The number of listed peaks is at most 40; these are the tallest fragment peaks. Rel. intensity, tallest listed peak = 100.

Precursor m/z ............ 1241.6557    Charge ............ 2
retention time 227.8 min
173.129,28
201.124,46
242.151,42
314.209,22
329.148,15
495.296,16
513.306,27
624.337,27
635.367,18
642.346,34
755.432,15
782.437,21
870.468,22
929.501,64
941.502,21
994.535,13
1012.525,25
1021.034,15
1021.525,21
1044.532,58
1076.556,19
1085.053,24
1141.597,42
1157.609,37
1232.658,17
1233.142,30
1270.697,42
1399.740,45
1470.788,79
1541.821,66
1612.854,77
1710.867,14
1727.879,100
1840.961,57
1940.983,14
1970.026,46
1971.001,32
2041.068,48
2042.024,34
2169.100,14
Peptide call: TVIQAEIDAAAELIDFFRFNAK - 99%
Molecular formula: C114H176N28O34
Theoretical neutral mass: 2481.2904 Da
Explained intensity: 93%
Cleavages seen: 16 of 21
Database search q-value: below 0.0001
Source protein: Delta-1-pyrroline-5-carboxylate dehydrogenase, mitochondrial (Aldh4a1, Q8CHT0)
Location: 153-174
Precursor neutral mass: 2481.297 Da
Fragment ions:
| m/z | ion |
|---|---|
| 173.129 | a2 |
| 201.124 | b2 |
| 242.151 | int. IQ |
| 314.209 | b3 |
| 329.148 | int. QAE |
| 495.296 | b5-H2O |
| 513.306 | b5 |
| 624.337 | b6-H2O |
| 635.367 | y5 |
| 642.346 | b6 |
| 755.432 | b7 |
| 782.437 | y6 |
| 870.468 | b8 |
| 929.501 | y7 |
| 941.502 | b9 |
| 994.535 | b10-H2O |
| 1012.525 | b10 |
| 1021.034 | y18++ |
| 1044.532 | y8 |
| 1076.556 | y19-NH3++ |
| 1085.053 | y19++ |
| 1141.597 | y20++ |
| 1157.609 | y9 |
| 1232.658 | p-H2O++ |
| 1233.142 | p-NH3++ |
| 1270.697 | y10 |
| 1399.740 | y11 |
| 1470.788 | y12 |
| 1541.821 | y13 |
| 1612.854 | y14 |
| 1710.867 | y15-NH3 |
| 1727.879 | y15 |
| 1840.961 | y16 |
| 1970.026 | y17 |
| 2041.068 | y18 |
| 2169.100 | y19 |

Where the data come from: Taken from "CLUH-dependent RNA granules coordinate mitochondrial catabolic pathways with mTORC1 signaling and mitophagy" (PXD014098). organism=Mus musculus. Experimental condition: material: primary hepatocytes; genotype: liver-specific Cluh knockout. Protein digestion was performed with trypsin. How were the spectra acquired? On Q Exactive, using HCD.